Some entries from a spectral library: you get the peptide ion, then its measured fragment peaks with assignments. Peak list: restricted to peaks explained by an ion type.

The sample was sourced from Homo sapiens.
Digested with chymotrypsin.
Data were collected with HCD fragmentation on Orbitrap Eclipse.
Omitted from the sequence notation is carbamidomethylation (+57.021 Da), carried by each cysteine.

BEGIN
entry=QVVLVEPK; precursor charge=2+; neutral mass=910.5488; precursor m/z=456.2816
|MZ|Abundance|ion|
|-----|-----|-----|
|129.102|363|y1-H2O|
|130.086|45|y1-NH3|
|147.113|119|y1|
|185.165|107|int(VL-CO)|
|199.108|70|int(EP-CO)|
|200.139|280|a2|
|210.124|164|b2-H2O|
|211.108|26|b2-NH3|
|213.160|129|int(VL)|
|226.155|132|y2-H2O|
|227.103|65|int(EP)|
|228.134|68|b2|
|229.118|28|int(VE)|
|244.166|1000|y2|
|309.193|156|b3-H2O|
|310.177|93|b3-NH3|
|312.228|47|int(VVL)|
|327.204|30|b3|
|355.198|374|y3-H2O|
|373.208|90|y3|
|422.277|169|b4-H2O|
|441.271|30|int(VLVE)|
|447.276|156|parent-H2O++|
|472.277|211|y4|
|521.346|117|b5-H2O|
|585.362|300|y5|
|650.388|138|b6-H2O|
|684.428|274|y6|
|783.499|28|y7|
END
ID confidence: 0.99

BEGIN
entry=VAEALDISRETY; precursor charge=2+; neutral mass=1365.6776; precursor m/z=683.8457
|MZ|Abundance|ion|
|-----|-----|-----|
|136.076|126|imm. Y|
|143.117|396|a2|
|171.113|774|b2|
|173.091|128|int(AE-CO)|
|182.081|175|y1|
|185.129|106|int(AL)|
|201.087|358|int(AE)|
|201.124|130|int(IS)|
|229.118|98|int(LD)|
|272.123|219|int(AEA)|
|300.155|418|b3|
|371.194|142|b4|
|568.274|101|y4|
|655.304|421|y5|
|768.389|668|y6|
|883.419|1000|y7|
|996.501|629|y8|
|1067.535|512|y9|
|1196.583|343|y10|
|1197.584|411|y10 isotope|
|1267.612|175|y11|
END
ID confidence: 0.99

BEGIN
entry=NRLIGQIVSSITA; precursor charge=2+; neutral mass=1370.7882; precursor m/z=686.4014
|MZ|Abundance|ion|
|-----|-----|-----|
|173.092|59|y2-H2O|
|173.128|70|int(SI-CO)|
|185.164|34|int(IV-CO)|
|186.087|49|int(GQ)|
|187.144|31|int(IT-CO)|
|191.103|558|y2|
|201.124|59|int(SI)|
|213.160|50|int(IV)|
|215.139|136|int(IT)|
|299.172|33|int(IGQ)|
|302.172|62|int(SIT)|
|304.185|34|y3|
|341.704|140|b6++|
|389.204|109|int(SSIT)|
|398.246|324|b7++|
|447.780|218|b8++|
|460.239|35|y5-H2O|
|469.329|27|a4|
|482.291|92|b9-H2O++|
|482.787|36|b9-NH3++|
|491.296|68|b9++|
|497.321|198|b4|
|525.808|35|b10-H2O++|
|554.342|46|b5|
|582.350|27|b11-H2O++|
|641.879|66|b12++|
|682.400|667|b6|
|767.489|219|a7|
|778.453|32|b7-NH3|
|795.484|1000|b7|
|866.557|219|a8|
|894.552|520|b8|
|953.591|73|a9|
|963.573|68|b9-H2O|
|981.583|235|b9|
|1040.617|152|a10|
|1050.604|759|b10-H2O|
|1068.617|579|b10|
|1153.703|446|a11|
|1181.699|359|b11|
END
ID confidence: 0.99

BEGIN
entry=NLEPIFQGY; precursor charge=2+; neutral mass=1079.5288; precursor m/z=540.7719
|MZ|Abundance|ion|
|-----|-----|-----|
|120.081|650|imm. F|
|136.076|556|imm. Y|
|182.081|1000|y1|
|183.149|342|int(PI-CO)|
|186.088|65|int(QG)|
|200.139|632|a2|
|211.108|201|b2-NH3|
|211.144|401|int(PI)|
|227.103|73|int(EP)|
|228.134|873|b2|
|239.103|710|y2|
|243.135|81|int(LE)|
|276.135|409|int(FQ)|
|322.177|49|int(LEP-H2O)|
|333.156|81|int(FQG)|
|339.167|57|b3-H2O|
|340.150|77|b3-NH3|
|340.188|75|int(LEP)|
|349.151|245|y3-H2O|
|350.136|80|y3-NH3|
|357.177|567|b3|
|358.213|214|int(PIF)|
|367.162|138|y3|
|437.204|58|b4-NH3|
|454.230|165|b4|
|486.272|220|int(PIFQ)|
|497.206|147|y4-NH3|
|514.231|85|y4|
|543.294|77|int(PIFQG)|
|567.315|242|b5|
|714.385|120|b6|
|724.368|171|y6|
|835.402|55|y7-H2O|
END
ID confidence: 0.99